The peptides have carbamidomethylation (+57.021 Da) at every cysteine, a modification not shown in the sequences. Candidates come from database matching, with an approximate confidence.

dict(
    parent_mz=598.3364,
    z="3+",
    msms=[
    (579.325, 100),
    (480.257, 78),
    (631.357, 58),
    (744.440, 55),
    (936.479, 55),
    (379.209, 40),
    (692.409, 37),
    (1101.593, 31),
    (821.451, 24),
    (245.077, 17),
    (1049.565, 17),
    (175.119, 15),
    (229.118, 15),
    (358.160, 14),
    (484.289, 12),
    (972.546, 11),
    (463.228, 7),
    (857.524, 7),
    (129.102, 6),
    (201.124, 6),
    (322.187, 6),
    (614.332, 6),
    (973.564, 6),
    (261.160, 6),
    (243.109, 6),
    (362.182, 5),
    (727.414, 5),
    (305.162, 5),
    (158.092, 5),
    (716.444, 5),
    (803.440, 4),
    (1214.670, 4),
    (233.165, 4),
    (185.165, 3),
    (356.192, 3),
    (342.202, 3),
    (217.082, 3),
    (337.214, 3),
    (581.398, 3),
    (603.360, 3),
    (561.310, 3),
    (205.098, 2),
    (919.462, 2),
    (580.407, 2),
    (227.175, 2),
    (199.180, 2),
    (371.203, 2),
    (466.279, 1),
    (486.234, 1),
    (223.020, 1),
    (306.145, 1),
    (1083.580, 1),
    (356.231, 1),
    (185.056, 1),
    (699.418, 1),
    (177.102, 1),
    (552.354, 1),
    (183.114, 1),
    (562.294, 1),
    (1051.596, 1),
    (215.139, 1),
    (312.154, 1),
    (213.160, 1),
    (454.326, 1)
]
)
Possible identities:
- KNGALFILDEIVTGFR	0.99
PTMs: none | Elemental formula: C83H133N21O23 | Explained intensity: 95% | Cleavages seen: 12 of 15 | Source protein: Glutamate-1-semialdehyde 2,1-aminomutase (hemL1, A0A060HG29) | Position in protein: 238-253 | Organism: Nitrososphaera viennensis
Matched peaks: 175.12 -> y1, 322.19 -> y2, 379.21 -> y3, 480.26 -> y4, 579.33 -> y5, 692.41 -> y6, 821.45 -> y7, 936.48 -> y8, 1049.57 -> y9, 371.20 -> b4, 484.29 -> b5, 631.36 -> b6, 744.44 -> b7, 857.52 -> b8, 972.55 -> b9, 1101.59 -> b10, 1214.67 -> b11, 158.09 -> y1-NH3, 305.16 -> y2-NH3, 362.18 -> y3-NH3, 463.23 -> y4-NH3, 561.31 -> y5-H2O, 562.29 -> y5-NH3, 803.44 -> y7-H2O, 177.10 -> b4-H2O++, 466.28 -> b5-H2O, 614.33 -> b6-NH3, 727.41 -> b7-NH3, 1083.58 -> b10-H2O, 603.36 -> a6, 716.44 -> a7, 183.11 -> int VT-H2O, 185.17 -> int IV-CO, 199.18 -> int IL-CO, 201.12 -> int VT, 205.10 -> int GF, 213.16 -> int IV, 217.08 -> int DE-CO, 227.18 -> int IL, 229.12 -> int LD, 233.17 -> int LF-CO, 243.11 -> int NGA, 245.08 -> int DE, 261.16 -> int LF, 306.15 -> int TGF, 342.20 -> int ILD, 356.19 -> int NGAL, 358.16 -> int LDE

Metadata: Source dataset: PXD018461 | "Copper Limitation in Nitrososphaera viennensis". The biological material was derived from Nitrososphaera viennensis EN76. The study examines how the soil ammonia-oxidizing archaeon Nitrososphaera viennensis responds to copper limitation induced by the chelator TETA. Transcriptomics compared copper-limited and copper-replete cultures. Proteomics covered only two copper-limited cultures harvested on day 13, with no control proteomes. Sample conditions: strain: EN76; material: cells; treatment: copper limitation (TETA chelator); time: 13 days; extract: TRIzol protein extract. The sample was digested using trypsin. MS instrument: Q Exactive Plus. Fragment m/z values are singly charged equivalents where a charge could be assigned, and as recorded otherwise.